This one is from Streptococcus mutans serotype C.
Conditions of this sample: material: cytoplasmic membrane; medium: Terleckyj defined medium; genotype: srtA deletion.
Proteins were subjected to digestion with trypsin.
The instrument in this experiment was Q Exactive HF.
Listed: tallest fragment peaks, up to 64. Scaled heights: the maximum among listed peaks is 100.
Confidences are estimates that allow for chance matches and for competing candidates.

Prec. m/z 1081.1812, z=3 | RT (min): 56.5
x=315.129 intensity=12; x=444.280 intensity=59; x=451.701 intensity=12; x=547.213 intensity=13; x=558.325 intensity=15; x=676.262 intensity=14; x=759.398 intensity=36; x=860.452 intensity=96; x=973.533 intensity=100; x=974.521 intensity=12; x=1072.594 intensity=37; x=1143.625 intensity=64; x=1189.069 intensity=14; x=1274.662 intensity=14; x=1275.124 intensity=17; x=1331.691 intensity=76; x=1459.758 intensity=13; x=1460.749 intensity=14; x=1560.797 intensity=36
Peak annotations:
- y4, 444.280
- y5 +N, 558.325
- y7 +SN, 759.398
- y8 +T, 860.452
- y9 +I, 973.533
- y10 +V, 1072.594
- y11 +A, 1143.625
- y12 +M, 1274.662
- y13 +G, 1331.691
- y14 +Q, 1459.758
- y15 +T, 1560.797
- y23^2, 1189.069
- y25^2 +AT, 1275.124
- b6-17, 547.213
- b7-17, 676.262
- int. ANE, 315.129
- y14 M+1, 1460.749
Possible peptides:
1) YGTGANEATDQGSEATKTQGMAVITSNNPSLK (prob. 90%)
Theoretical neutral mass: 3240.5205 Da
Mass error: +0.4 ppm
Cleavages seen: 13 of 31
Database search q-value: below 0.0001
Taxon: Streptococcus mutans
Measured neutral mass: 3240.522 Da
Order not fixed by the main ion series: Y1-E7, A8-T9, D10-K17, S26-N27, P29-K32